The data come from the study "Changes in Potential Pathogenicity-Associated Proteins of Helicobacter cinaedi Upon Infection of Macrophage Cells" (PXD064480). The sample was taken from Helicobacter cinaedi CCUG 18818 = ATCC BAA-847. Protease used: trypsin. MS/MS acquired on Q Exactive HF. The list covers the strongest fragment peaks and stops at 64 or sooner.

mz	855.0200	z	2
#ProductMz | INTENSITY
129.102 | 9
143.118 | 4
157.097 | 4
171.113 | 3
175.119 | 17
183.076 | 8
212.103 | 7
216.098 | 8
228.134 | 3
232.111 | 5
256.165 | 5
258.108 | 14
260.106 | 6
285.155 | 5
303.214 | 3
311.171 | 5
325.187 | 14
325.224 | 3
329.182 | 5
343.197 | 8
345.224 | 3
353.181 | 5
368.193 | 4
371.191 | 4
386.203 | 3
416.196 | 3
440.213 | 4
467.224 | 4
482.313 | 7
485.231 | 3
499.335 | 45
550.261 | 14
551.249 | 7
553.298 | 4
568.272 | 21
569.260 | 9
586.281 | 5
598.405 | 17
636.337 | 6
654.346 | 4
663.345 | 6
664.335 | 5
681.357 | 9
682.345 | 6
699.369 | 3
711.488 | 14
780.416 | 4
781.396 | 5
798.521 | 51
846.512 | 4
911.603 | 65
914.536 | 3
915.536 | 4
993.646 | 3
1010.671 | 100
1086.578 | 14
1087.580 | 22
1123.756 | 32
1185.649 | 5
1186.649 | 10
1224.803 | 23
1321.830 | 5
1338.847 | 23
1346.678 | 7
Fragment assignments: 175.12 y1 | 303.21 y2 | 499.34 y4 | 598.41 y5 | 711.49 y6 | 798.52 y7 | 911.60 y8 | 1010.67 y9 | 1123.76 y10 | 1224.80 y11 | 1338.85 y12 | 258.11 b3 | 371.19 b4 | 485.23 b5 | 586.28 b6 | 699.37 b7 | 482.31 y4-NH3 | 993.65 y9-NH3 | 1321.83 y12-NH3 | 183.08 b2-H2O | 353.18 b4-H2O | 467.22 b5-H2O | 568.27 b6-H2O | 569.26 b6-NH3 | 681.36 b7-H2O | 682.35 b7-NH3 | 343.20 a4 | 846.51 precursor-NH3^2 | 143.12 internal GL-CO | 171.11 internal GL | 216.10 internal NT | 228.13 internal LN | 285.16 internal GLN | 311.17 internal LNT-H2O | 325.22 internal PVK | 329.18 internal LNT | 386.20 internal GLNT
Top hit: EAGLNTIVLSLVPVKR (prob. 0.99)
Modifications: none; Molecular formula: C77H137N21O22; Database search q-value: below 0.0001; Protein: Fumarate reductase flavoprotein subunit (frdA, A0AAI8MPC7); Species: Helicobacter cinaedi; Neutral mass: 1708.025 Da; Residues whose order the peaks leave open: E1-G3, P13-V14